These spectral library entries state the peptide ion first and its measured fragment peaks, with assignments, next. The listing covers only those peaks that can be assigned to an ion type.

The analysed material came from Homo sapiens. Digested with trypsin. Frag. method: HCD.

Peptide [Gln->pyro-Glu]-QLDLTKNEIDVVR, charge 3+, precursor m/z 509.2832
158.09 2 y1-NH3
175.12 15 y1
187.11 3 int. DV-CO
197.13 28 a2
201.12 4 int. LD-CO
212.14 3 int. TK-H2O
215.10 4 int. DV
215.14 2 int. LT
225.12 11 b2
229.12 3 int. LD
230.15 1 int. TK
244.09 2 int. NE
257.16 5 y2-NH3
274.19 11 y2
340.15 5 b3
373.26 27 y3
389.71 2 b7-H2O++
454.23 8 b8-H2O++
463.24 2 b8++
471.26 3 y4-NH3
486.78 2 y8++
488.29 100 y4
528.30 9 y9-H2O++
537.31 4 y9++
584.84 8 y10-H2O++
601.37 18 y5
642.35 10 y11-H2O++
664.37 9 b6-H2O
712.40 2 y6-H2O
730.42 8 y6
778.42 7 b7-H2O
779.41 3 b7-NH3
796.42 3 b7
827.43 2 y7-NH3
844.46 13 y7
907.46 22 b8-H2O
925.47 4 b8
Match confidence: 99%

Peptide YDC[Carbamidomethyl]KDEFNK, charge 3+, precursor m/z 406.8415
120.08 8 F immonium
129.10 35 y1-H2O
130.09 8 y1-NH3
133.04 3 C(cam) immonium
136.08 100 Y immonium
147.11 12 y1
244.13 4 y2-NH3
245.07 1 int. DE
248.07 1 int. DC[Carbamidomethyl]-CO
251.10 5 a2
261.16 7 y2
276.07 6 int. DC[Carbamidomethyl]
279.10 3 b2
392.15 1 int. DEF
404.16 1 int. DC[Carbamidomethyl]K
519.18 2 int. DC[Carbamidomethyl]KD
519.26 2 y4-H2O
533.20 1 int. C[Carbamidomethyl]KDE
537.27 4 y4
635.27 1 y5-NH3
652.29 11 y5
780.39 6 y6
Match confidence: 99%